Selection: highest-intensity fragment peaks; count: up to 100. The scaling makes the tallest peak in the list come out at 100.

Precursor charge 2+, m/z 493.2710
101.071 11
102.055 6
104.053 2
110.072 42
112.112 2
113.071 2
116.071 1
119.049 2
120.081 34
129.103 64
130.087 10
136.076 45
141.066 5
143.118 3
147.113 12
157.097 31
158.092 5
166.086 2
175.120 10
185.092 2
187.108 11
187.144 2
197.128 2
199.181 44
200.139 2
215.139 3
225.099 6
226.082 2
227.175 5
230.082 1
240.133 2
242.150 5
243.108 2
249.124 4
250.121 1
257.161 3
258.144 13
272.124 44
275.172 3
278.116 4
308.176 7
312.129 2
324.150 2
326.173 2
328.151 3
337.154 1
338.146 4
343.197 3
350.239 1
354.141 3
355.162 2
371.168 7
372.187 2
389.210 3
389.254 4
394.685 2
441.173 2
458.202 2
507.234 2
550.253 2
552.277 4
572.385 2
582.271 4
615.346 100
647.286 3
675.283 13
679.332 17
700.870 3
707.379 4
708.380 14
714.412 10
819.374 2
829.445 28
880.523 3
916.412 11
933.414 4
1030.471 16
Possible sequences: {"GVDVPETLR": "98%"}
Mods: none
Formula: C42H72N12O15
Calculated monoisotopic mass: 984.5240 Da
Precursor mass error: +3.5 ppm
Intensity explained: 43%
From protein: OmpA protein (TPE_0484, S5ZSC2)
Location: 421-429
Marked peaks:
102.055: imm. E
129.103: a2
157.097: b2
158.092: y1-NH3
175.120: y1
187.144: internal TL-CO
197.128: internal VP
215.139: internal TL
272.124: b3
308.176: y5 2+
326.173: internal VPE
328.151: internal PET
389.254: y3
615.346: y5
714.412: y6
829.445: y7

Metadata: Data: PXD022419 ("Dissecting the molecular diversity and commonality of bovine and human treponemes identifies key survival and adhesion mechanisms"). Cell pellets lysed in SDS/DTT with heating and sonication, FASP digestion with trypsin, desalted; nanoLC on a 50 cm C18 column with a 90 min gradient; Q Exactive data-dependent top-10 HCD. Conditions of this sample: organism: Treponema pedis; material: cell pellet. Proteins were subjected to digestion with trypsin. Spectra from Q Exactive.